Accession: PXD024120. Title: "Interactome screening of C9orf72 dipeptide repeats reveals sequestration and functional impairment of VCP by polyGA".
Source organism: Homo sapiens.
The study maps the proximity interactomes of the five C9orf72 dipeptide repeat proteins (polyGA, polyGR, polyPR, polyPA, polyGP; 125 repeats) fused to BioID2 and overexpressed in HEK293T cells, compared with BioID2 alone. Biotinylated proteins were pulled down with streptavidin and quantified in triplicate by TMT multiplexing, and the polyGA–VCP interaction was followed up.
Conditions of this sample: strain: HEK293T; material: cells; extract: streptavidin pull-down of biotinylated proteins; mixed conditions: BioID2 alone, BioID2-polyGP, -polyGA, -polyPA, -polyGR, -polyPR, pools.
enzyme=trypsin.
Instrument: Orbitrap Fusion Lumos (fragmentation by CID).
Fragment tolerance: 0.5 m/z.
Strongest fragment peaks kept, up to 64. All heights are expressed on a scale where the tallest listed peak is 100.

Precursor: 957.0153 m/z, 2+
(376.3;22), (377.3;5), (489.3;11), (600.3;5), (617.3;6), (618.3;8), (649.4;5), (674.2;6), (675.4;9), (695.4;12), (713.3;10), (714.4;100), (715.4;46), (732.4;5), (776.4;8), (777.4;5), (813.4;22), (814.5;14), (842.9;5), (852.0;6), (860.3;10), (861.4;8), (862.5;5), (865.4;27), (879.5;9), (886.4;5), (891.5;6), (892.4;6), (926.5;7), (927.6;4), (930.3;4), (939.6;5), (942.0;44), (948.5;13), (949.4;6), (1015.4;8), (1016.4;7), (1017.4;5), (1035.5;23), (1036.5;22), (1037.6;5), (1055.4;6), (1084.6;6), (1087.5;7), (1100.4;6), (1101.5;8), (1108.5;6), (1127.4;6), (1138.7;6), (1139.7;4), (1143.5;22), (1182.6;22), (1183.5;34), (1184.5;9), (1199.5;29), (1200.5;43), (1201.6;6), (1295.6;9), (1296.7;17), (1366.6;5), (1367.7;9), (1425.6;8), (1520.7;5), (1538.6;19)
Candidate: TQGFLALFSGDTGEIK[+229.1629] (prob. 0.98)
PTMs: a TMT 6/10/11-plex tag on K16
Formula: C84[13C]4H138N19[15N]O27
Precursor error: +0.8 ppm
Explained intensity: 34%
Backbone bonds with an ion: 9 of 15
Species: Homo sapiens
Measured neutral mass: 1912.016 Da
Interpreted peaks:
376.3 y1
489.3 y2
675.4 y4
776.4 y5
891.5 y6
1035.5 y8
1182.6 y9
1295.6 y10
1366.6 y11
713.3 b7-H2O
714.4 b7-NH3
1520.7 b15-NH3
377.3 y1 isotope
715.4 b7-NH3 isotope
777.4 y5 isotope